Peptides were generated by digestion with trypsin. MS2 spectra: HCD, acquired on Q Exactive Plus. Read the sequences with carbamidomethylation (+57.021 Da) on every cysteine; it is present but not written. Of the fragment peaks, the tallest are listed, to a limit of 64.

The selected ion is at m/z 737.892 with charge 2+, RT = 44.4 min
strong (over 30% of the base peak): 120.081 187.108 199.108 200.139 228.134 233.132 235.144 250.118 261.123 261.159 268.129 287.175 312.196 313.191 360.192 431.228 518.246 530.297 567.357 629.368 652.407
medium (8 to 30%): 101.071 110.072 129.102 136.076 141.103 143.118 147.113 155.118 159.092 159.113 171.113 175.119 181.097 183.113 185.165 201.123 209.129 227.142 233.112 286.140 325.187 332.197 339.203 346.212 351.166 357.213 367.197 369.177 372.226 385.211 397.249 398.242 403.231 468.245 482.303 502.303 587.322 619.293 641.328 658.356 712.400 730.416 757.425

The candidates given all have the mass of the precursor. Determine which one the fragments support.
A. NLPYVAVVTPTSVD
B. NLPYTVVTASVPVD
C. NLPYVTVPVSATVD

Option A.

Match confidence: probable, 90%
Runners-up: NIPYVAVVTPTSVD, unlikely, 10%
Identified fragments (top candidate): 136.076 -> imm Y, 200.139 -> a2, 228.134 -> b2, 233.112 -> y2, 325.187 -> b3, 518.246 -> y5, 587.322 -> b5, 619.293 -> y6, 641.328 -> b6-17, 658.356 -> b6, 757.425 -> b7